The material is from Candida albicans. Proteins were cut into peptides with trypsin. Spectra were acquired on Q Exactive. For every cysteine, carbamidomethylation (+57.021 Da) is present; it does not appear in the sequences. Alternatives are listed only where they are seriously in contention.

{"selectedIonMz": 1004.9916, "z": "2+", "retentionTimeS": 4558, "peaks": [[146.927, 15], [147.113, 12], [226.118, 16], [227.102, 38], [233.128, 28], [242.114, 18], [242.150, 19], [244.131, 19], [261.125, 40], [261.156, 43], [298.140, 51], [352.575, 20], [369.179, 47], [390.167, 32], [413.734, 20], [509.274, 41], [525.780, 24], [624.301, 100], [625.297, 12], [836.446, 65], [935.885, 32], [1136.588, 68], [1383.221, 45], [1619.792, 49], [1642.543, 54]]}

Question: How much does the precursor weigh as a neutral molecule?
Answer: Multiplying (m/z − 1.00728) by 2 gives a neutral mass of 2007.969 Da.

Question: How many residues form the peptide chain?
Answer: Its length is 17 residues.

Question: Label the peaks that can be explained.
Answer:
| m/z | ion |
|---|---|
| 147.113 | y1 +K |
| 261.156 | y2 +N |
| 509.274 | y4 +TF |
| 624.301 | y5 +D |
| 836.446 | y7 +LV |
| 1136.588 | y9 +NW |
| 1619.792 | y14 |
| 261.125 | b2 +YP |
| 390.167 | b3 +E |
| 244.131 | y2-NH3 |
| 233.128 | a2 |
| 227.102 | int. PE |
| 298.140 | int. PEA |
| 369.179 | int. PEAA |

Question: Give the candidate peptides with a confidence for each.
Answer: YPEAAQNVNWLVDTFNK
How sure: confident, 99%
Not ruled out: nothing close